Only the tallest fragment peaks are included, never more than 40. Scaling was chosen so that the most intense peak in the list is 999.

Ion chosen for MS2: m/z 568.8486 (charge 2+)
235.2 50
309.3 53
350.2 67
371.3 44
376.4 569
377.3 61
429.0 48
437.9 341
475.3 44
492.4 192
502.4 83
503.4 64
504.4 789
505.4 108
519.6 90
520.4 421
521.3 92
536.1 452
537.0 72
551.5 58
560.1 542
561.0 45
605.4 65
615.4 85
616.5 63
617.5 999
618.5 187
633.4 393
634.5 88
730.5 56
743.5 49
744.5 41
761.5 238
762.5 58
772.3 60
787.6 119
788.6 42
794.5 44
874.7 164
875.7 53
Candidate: VYSGILQK[TMT6plex]
How sure: confident
PTMs: a TMT 6/10/11-plex tag on K8; Elemental formula: C50[13C]4H90N11[15N]O14; Error: +2.0 ppm; Bonds covered: 7 of 7; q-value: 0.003; Protein: Elongation factor G (fusA, Q31PV4); Protein positions: 330-337; Stretches of unproven order: none
Identified fragments:
376.4,y1
504.4,y2
617.5,y3
730.5,y4
787.6,y5
874.7,y6
437.9,y6^2
519.6,y7^2
350.2,b3
520.4,b5
633.4,b6
761.5,b7
502.4,b5-18
615.4,b6-18
743.5,b7-18
235.2,a2
492.4,a5
605.4,a6
560.1,p-18^2
377.3,y1 M+1
505.4,y2 M+1
521.3,b5 M+1
618.5,y3 M+1
634.5,b6 M+1
762.5,b7 M+1
788.6,y5 M+1
875.7,y6 M+1

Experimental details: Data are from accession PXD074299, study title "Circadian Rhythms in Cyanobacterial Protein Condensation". The sample was sourced from Synechococcus elongatus PCC 7942 = FACHB-805. Sample conditions: strain: PCC 7942; time: dusk; extract: insoluble pellet fraction. Enzyme: trypsin. Instrument: Orbitrap Fusion Lumos; fragmentation: CID. MS2 resolution: low (0.5 m/z tolerance).